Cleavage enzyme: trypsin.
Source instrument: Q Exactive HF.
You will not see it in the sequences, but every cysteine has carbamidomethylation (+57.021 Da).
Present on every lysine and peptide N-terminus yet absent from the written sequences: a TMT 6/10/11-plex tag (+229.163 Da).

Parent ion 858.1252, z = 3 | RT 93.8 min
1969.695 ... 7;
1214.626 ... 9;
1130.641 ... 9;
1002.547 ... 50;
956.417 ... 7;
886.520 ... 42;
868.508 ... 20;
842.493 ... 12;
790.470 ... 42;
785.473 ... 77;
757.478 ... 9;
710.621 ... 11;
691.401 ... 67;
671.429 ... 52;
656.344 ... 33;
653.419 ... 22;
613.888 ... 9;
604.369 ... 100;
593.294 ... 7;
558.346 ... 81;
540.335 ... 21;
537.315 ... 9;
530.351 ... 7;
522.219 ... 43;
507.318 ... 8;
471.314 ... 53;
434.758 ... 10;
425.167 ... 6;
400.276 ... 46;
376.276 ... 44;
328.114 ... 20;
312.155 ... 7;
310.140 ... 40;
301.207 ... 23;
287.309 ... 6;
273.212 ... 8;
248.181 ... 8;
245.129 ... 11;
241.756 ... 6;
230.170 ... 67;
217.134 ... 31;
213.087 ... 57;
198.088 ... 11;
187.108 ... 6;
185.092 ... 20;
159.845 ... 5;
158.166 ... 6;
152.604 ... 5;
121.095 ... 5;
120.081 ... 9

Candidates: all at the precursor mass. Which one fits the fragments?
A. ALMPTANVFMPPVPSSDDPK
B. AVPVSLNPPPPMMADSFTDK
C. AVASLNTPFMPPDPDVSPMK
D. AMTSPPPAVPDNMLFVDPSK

Choice C, AVASLNTPFMPPDPDVSPMK. The b and y ions that match come to 2 for A, 3 for B, 16 for C and 2 for D.

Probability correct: 99%
Peak assignments:
120.08: immonium F
185.09: internal SP
187.11: internal VS
213.09: internal PD
217.13: internal PF-CO
230.17: whole tag
245.13: internal PF
273.21: a_1
301.21: b_1
310.14: internal PPD
312.16: internal PDV
328.11: internal DPD
376.28: y_1
400.28: b_2
425.17: internal PDPD
471.31: b_3
507.32: y_2
522.22: internal PPDPD
530.35: a_4
540.34: b_4-H2O
558.35: b_4
604.37: y_3
653.42: b_5-H2O
656.34: y_10^2
671.43: b_5
691.40: y_4
757.48: a_6
785.47: b_6
790.47: y_5
868.51: b_7-H2O
886.52: b_7
1002.55: y_7
1130.64: b_9
1214.63: y_9